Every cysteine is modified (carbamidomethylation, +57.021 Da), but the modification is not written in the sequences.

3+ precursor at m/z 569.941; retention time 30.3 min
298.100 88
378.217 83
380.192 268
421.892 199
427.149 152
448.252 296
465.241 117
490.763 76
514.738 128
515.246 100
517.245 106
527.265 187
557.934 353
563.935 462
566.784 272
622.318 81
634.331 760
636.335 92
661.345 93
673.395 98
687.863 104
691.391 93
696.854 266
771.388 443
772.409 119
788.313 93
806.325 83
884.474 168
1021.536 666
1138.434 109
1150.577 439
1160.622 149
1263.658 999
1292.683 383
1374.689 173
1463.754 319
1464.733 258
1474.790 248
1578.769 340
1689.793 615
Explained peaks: 448.252 y4; 634.331 y5 +W; 771.388 y6 +H; 884.474 y7 +I; 1021.536 y8 +H; 1150.577 y9 +E; 1263.658 y10 +L; 696.854 y11(2+) +E; 1578.769 y13 +DA; 566.784 y9-H2O(2+); 1374.689 y11-H2O; 427.149 b4-H2O; 806.325 b7-H2O; 563.935 precursor-H2O(3+); 380.192 LEH internal
Best candidate: EDAELEHIHWATTR - 0.99
Modified residues: none | Monoisotopic mass: 1706.8012 Da | Neutral mass: 1706.801 Da

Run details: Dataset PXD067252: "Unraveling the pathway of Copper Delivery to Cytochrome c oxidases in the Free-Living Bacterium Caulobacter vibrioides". The sample was prepared from Caulobacter vibrioides NA1000. Sample details: strain: NA1000; material: whole cells. Proteins were subjected to digestion with trypsin. The experiment used timsTOF Pro as its mass spectrometer.